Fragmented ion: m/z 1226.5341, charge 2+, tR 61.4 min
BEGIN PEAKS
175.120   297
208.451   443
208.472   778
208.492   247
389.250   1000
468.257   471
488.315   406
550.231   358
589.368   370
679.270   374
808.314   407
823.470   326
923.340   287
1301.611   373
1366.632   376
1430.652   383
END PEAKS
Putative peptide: IRC[Trioxidation]EEEDVEM[Oxidation]SEDAYTVLTR, probability 0.85
Modifications: trioxidation on C3 and oxidation on M10
Backbone bonds with an ion: 11 of 19
From protein: RuvB-like 2 (RUVBL2, Q9Y230)
Position in protein: 373-392
Measured neutral mass: 2451.054 Da
Fragment ions:
175.120 → y1+
389.250 → y3+
488.315 → y4+
589.368 → y5+
823.470 → y7+
1301.611 → y11+
1430.652 → y12+
550.231 → b4+
679.270 → b5+
808.314 → b6+
923.340 → b7+

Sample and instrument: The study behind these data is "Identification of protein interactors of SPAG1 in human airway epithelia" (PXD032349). The sample was obtained from Homo sapiens. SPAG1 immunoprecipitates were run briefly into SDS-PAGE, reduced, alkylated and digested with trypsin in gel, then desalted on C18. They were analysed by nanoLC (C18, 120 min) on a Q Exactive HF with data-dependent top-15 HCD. Proteins were cut into peptides with trypsin. Note that the data were acquired on Q Exactive HF with HCD fragmentation.